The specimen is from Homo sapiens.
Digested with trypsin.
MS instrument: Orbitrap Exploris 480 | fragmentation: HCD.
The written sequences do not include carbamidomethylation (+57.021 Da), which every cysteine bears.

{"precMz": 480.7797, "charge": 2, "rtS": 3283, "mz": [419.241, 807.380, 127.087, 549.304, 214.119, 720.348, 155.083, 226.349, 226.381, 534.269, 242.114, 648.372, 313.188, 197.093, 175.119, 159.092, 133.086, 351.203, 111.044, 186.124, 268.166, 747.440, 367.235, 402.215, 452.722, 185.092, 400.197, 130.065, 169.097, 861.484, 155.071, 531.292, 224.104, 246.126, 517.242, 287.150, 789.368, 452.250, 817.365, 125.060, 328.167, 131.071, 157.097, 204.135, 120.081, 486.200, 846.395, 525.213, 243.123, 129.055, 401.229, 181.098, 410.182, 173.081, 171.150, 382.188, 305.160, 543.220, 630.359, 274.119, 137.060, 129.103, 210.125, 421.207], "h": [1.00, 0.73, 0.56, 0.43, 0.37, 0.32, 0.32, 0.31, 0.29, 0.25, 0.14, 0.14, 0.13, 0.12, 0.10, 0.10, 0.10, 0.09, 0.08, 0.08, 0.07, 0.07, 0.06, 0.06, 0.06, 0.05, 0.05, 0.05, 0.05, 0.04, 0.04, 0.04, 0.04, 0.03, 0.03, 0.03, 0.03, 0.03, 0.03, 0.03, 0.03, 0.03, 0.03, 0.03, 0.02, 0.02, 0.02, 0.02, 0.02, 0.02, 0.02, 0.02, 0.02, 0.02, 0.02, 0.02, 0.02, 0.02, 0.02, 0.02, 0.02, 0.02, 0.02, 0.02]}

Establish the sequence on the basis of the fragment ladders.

The 2+ precursor ion, m/z 480.7797, has neutral mass 959.545 Da.

y ladder, read from the C-terminal end, beginning with water plus a proton (19.018):
y2 204.135: +185.117 = a gap that could be G + K
y3 351.203: +147.068 = F
y4 452.250: +101.047 = T
y5 549.304: +97.054 = P
y6 648.372: +99.068 = V
y7 747.440: +99.068 = V
y8 861.484: +114.044 = N
Gap from the last y ion to MH+: 99.07 = V

The b ions, taken from the N-terminus, build up from a proton (1.007):
b2 214.119: +213.112 = a gap that could be G + R, or N + V
b3 313.188: +99.069 = V

Partial sequence: VNVVPTF(185.117 Da).

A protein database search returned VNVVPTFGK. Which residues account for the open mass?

The gap of 185.117 is GK, calculated 185.116.
The whole peptide comes to 959.544 Da, against 959.545 measured.

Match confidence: very strong
Assignments: y2 +GK at 204.135, y3 +F at 351.203, y4 +T at 452.250, y5 +P at 549.304, y6 +V at 648.372, y7 +V at 747.440, y8 +N at 861.484, b2 +VN at 214.119, b3 +V at 313.188, y1-H2O at 129.103, y5-H2O at 531.292, y6-H2O at 630.359, b2-NH3 at 197.093, a2 at 186.124, Imm-F at 120.081